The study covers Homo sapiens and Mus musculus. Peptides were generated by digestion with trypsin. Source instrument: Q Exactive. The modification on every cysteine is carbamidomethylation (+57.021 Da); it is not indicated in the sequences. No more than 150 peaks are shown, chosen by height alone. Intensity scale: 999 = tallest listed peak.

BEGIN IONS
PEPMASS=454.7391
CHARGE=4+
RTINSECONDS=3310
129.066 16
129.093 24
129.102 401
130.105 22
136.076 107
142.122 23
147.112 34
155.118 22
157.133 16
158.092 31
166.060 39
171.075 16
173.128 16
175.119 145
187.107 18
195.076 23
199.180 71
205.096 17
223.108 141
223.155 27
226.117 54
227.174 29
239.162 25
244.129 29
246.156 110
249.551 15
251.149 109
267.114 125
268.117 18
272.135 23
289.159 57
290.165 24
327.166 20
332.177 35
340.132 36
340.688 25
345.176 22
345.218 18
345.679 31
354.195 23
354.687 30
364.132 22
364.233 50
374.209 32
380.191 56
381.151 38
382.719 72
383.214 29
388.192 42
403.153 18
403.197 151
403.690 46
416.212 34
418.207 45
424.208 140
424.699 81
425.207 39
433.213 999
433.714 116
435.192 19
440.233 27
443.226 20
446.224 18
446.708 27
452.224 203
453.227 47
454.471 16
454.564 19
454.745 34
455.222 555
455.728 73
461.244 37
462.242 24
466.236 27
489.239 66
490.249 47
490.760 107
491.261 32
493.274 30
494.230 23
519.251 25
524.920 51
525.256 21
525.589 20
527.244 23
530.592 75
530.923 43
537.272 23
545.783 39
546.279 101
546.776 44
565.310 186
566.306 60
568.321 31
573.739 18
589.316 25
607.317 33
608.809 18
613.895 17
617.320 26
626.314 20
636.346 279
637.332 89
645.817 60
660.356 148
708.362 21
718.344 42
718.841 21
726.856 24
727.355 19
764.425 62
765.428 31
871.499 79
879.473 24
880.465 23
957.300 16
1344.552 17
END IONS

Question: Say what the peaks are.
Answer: 175.119 = y1 +R; 289.159 = y2 +N; 452.224 = y3 +Y; 565.310 = y4 +L; 636.346 = y5 +A; 764.425 = y6 +K; 382.719 = y6(2+); 879.473 = y7 +D; 440.233 = y7(2+); 490.760 = y8(2+) +T; 726.856 = y12(2+); 530.592 = y13(3+) +H; 227.174 = b2 +IL; 364.233 = b3 +H; 493.274 = b4 +E; 607.317 = b5 +N; 708.362 = b6 +T; 354.687 = b6(2+); 626.314 = b11(2+); 158.092 = y1-17; 272.135 = y2-17; 435.192 = y3-17; 374.209 = y6-17(2+); 545.783 = y9-18(2+); 546.279 = y9-17(2+); 718.344 = y12-17(2+); 589.316 = b5-18; 345.679 = b6-18(2+); 617.320 = b11-18(2+); 199.180 = a2; 327.166 = int. TDK-18; 345.176 = int. TDK; 380.191 = int. LHE; 381.151 = int. HEN; 416.212 = int. TDKA; 494.230 = int. LHEN; 136.076 = immonium Y; 290.165 = y2 M+1; 453.227 = y3 M+1; 491.261 = y8(2+) M+1; 530.923 = y13(3+) M+1; 546.776 = y9-17(2+) M+1; 718.841 = y12-17(2+) M+1; 727.355 = y12(2+) M+1; 765.428 = y6 M+1

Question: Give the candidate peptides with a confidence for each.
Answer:
1. ILHENTQTDKALYNR (0.99)

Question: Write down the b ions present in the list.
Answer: b2, b3, b4, b5, b6 and b11.

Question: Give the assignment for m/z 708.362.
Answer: m/z 708.362, ion b6, the first 6 residues (ILHENT), charge 1+.